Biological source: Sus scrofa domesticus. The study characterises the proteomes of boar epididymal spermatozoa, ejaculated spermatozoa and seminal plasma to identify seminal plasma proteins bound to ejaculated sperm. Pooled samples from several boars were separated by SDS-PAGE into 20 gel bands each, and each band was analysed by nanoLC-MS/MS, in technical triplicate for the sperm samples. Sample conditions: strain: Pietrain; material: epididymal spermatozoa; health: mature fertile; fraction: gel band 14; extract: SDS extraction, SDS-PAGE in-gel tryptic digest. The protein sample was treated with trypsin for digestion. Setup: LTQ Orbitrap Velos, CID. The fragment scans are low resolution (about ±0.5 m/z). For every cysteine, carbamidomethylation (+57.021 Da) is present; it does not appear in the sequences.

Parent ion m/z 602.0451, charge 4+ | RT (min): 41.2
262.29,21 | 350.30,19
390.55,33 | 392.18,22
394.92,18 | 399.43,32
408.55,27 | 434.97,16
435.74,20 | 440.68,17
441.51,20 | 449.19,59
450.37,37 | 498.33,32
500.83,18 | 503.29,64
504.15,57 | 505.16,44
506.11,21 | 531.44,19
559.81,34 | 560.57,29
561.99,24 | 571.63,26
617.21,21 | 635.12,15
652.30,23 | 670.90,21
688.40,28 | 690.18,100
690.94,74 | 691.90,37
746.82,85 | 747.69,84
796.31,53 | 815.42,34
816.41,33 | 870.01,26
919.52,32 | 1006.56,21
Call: QHSNSNM[Oxidation]VIM[Oxidation]LIGNKSDLESR
Probability correct: 0.40
Measured neutral mass: 2404.151 Da
Annotated peaks:
262.29 y2
408.55 b7++
498.33 y13+++
503.29 y9++
559.81 y10++
688.40 y6-H2O
690.18 y12++
746.82 y13++
796.31 y14++
815.42 b7